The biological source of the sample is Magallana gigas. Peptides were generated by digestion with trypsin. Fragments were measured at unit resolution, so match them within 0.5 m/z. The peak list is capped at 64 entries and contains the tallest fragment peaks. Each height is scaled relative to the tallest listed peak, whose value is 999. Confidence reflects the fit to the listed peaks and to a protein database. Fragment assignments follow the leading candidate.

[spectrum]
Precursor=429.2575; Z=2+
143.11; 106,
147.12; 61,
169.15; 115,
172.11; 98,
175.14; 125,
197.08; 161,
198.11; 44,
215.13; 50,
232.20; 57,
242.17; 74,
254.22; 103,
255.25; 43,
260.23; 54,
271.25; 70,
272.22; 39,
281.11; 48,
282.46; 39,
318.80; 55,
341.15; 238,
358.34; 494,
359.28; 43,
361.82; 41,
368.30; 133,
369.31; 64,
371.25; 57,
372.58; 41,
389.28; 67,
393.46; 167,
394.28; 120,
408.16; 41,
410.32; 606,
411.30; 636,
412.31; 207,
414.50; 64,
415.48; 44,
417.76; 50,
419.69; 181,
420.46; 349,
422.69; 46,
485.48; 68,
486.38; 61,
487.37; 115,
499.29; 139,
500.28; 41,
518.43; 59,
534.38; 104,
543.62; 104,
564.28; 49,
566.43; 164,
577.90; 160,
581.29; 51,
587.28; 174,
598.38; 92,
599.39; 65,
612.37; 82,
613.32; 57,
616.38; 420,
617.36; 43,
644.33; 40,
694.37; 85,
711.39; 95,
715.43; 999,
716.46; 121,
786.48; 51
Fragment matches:
- 147.12: y1 +K
- 260.23: y2 +L
- 487.37: y4 +NI
- 616.38: y5 +E
- 715.43: y6 +V
- 358.34: y6++
- 786.48: y7 +A
- 143.11: b2 +AA
- 371.25: b4 +VE
- 598.38: b6 +NI
- 711.39: b7 +L
- 581.29: b6-NH3
- 694.37: b7-NH3
- 420.46: parent-H2O++
- 617.36: y5 isotope
- 716.46: y6 isotope
Likeliest peptide: AAVENILK
Confidence: 0.70
Also possible: AAENLVIK (prob. 0.30)
More than one peptide fits the precursor and some of the fragments.